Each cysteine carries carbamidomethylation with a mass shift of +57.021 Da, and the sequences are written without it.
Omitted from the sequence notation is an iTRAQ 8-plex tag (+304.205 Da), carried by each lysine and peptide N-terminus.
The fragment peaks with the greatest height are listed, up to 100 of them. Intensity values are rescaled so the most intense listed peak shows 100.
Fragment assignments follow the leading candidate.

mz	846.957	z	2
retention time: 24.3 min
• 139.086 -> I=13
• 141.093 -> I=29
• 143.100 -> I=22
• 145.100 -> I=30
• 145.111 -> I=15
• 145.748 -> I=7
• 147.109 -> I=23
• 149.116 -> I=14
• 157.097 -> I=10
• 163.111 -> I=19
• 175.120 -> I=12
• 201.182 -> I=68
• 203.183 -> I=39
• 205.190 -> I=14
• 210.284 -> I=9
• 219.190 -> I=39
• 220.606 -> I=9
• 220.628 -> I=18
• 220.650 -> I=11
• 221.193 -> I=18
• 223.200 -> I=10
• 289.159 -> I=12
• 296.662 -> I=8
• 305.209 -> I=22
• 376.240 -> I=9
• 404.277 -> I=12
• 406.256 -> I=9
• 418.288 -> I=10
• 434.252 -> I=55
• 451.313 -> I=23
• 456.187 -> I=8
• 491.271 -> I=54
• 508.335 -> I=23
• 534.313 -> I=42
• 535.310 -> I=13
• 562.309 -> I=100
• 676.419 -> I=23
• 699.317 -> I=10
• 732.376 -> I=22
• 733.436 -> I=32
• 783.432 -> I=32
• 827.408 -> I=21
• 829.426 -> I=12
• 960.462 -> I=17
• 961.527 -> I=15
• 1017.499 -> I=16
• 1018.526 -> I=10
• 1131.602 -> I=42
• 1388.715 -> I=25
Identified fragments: 305.209 [cleaved tag], 406.256 [a1], 434.252 [b1], 451.313 [y1], 456.187 [int P[Oxidation]GPMG], 491.271 [b2], 508.335 [y2], 534.313 [a3], 562.309 [b3], 676.419 [y4], 732.376 [b5], 733.436 [y5], 829.426 [b6], 960.462 [b7], 961.527 [y7], 1017.499 [b8], 1131.602 [y9]
Peptide: EGAP[Oxidation]GPMGPAGK
Confidence: 75%
Measured neutral mass: 1691.899 Da

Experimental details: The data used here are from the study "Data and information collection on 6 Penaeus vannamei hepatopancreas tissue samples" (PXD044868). The sample material stems from Penaeus vannamei. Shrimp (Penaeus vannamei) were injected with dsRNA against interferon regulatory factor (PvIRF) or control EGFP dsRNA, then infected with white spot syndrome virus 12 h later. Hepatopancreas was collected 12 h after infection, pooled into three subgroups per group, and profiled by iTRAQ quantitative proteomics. Enzyme used for proteolysis: trypsin. Acquisition was done on Q Exactive HF.